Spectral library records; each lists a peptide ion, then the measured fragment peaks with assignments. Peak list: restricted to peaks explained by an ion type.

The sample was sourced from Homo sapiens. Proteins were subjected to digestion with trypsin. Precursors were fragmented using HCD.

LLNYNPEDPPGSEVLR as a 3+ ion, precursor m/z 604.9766
102.06	5	immonium E
136.08	18	immonium Y
155.08	5	PG internal
175.12	25	y1
185.16	6	VL-CO internal
199.11	10	PE-CO internal
199.18	27	a2
212.10	3	NP internal
213.16	4	VL internal
227.10	12	PE internal
227.17	15	b2
228.13	5	LN internal
250.12	14	NY-CO internal
278.11	18	NY internal
341.22	18	b3
342.13	34	PED internal
379.21	36	y7++
387.27	4	y3
392.16	13	NYN internal
427.74	65	y8++
456.17	4	NPED internal
603.34	6	y5
618.33	6	b5
660.37	27	y6
757.42	100	y7
854.47	74	y8
969.49	4	y9
P(correct): 99%

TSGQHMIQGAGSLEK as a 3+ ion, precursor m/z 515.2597
110.07	31	immonium H
129.10	44	y1-H2O
130.09	15	y1-NH3
147.11	39	y1
161.09	56	a2
189.09	29	b2
258.15	22	y2-H2O
276.16	22	y2
323.15	19	GQH internal
386.21	17	y8-H2O++
454.19	14	GQHM internal
511.23	22	b5
533.30	55	y5
585.80	28	y11++
604.33	27	y6
642.27	28	b6
661.36	100	y7
678.34	26	y13++
678.84	38	y13++ iso1
713.35	20	y14-NH3++
721.87	26	y14++
755.36	20	b7
772.39	47	y8-NH3
789.41	22	y8
902.50	26	y9
1033.54	20	y10
P(correct): 99%

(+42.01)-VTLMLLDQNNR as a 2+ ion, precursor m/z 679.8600
114.09	3	a1
158.09	3	y1-NH3
175.12	22	y1
215.14	11	a2
217.14	13	LM-CO internal
225.12	47	b2-H2O
243.13	48	b2
245.13	9	LM internal
272.14	17	y2-NH3
289.16	64	y2
328.23	14	a3
338.21	71	b3-H2O
356.22	100	b3
403.21	13	y3
487.26	41	b4
513.25	12	y4-H2O
514.24	21	y4-NH3
531.27	69	y4
629.27	10	y5-NH3
646.29	51	y5
742.36	7	y6-NH3
759.38	47	y6
872.46	36	y7
986.48	3	y8-NH3
1003.51	25	y8
P(correct): 99%

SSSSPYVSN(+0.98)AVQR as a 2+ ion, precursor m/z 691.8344
136.08	9	immonium Y
147.08	5	a2
157.06	14	b2-H2O
175.07	18	b2
175.12	12	y1
233.13	32	PY-CO internal
244.09	6	b3-H2O
261.12	38	PY internal
286.15	3	y2-NH3
303.18	3	y2
331.13	13	b4-H2O
360.19	9	PYV internal
402.25	4	y3
473.29	100	y4
588.31	30	y5
675.35	92	y6
774.42	40	y7
937.48	21	y8
1034.53	38	y9
P(correct): 99%

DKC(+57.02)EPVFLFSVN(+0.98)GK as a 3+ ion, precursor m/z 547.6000
102.06	5	immonium E
120.08	100	immonium F
129.10	28	y1-H2O
130.09	11	y1-NH3
133.04	5	immonium C(cam)
147.11	15	y1
169.13	9	PV-CO internal
186.12	5	y2-H2O
187.11	6	y2-NH3
197.13	7	PV internal
204.13	32	y2
207.11	6	FS-CO internal
226.12	3	b2-H2O
227.10	5	b2-NH3
233.16	18	FL-CO internal
235.11	7	FS internal
244.13	3	b2
261.16	9	FL internal
290.08	6	C(+57.02)E internal
301.15	5	y3-H2O
302.13	5	y3-NH3
315.63	4	b5++
319.16	26	y3
344.20	3	PVF internal
387.13	3	b3-NH3
400.22	3	y4-H2O
404.16	3	b3
418.23	9	y4
449.21	3	FSVN(+0.98) internal
505.26	27	y5
533.20	12	b4
630.25	6	b5
634.32	4	y6-H2O
652.33	31	y6
701.33	3	a6
729.32	11	b6
765.42	9	y7
876.39	6	b7
912.48	5	y8
P(correct): 90%